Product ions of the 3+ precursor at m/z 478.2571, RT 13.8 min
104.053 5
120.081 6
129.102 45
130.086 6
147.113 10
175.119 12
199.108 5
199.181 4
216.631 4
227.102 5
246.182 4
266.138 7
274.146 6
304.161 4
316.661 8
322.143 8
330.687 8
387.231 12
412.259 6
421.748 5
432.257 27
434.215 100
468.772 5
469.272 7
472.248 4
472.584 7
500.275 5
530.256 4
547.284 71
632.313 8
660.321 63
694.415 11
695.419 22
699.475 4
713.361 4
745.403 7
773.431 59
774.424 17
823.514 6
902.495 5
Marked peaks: 175.119 (y1 +R), 304.161 (y2 +E), 432.257 (y3 +K), 216.631 (y3^2), 547.284 (y4 +D), 274.146 (y4^2), 330.687 (y5^2 +I), 387.231 (y6^2 +L), 902.495 (y7 +E), 500.275 (y8^2 +P), 434.215 (b3 +RYN), 266.138 (b4^2 +P), 530.256 (y4-NH3), 322.143 (b5-NH3^2), 472.248 (precursor-H2O^3), 472.584 (precursor-NH3^3), 199.108 (int(PE-CO)), 227.102 (int(PE))
Candidate: RYNPELIDKER
Est. probability: 99%
Also possible: none
Chemical formula: C62H101N19O20 | Cleavages seen: 8 of 10 | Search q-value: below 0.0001 | Taxon: Cellulophaga lytica | Neutral mass: 1431.749 Da | Order not shown by the fragments: R1-N3

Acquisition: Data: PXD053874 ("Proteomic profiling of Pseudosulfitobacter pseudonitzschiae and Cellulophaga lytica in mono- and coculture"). Organisms in this study: Cellulophaga lytica and Pseudosulfitobacter pseudonitzschiae. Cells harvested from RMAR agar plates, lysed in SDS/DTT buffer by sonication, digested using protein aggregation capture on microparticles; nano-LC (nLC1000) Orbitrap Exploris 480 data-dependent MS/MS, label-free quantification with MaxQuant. Conditions of this sample: material: cells from agar colonies; medium: RMAR agar (1.2% agar). The sample was digested using trypsin. Fragmentation by HCD; spectra measured on Orbitrap Exploris 480.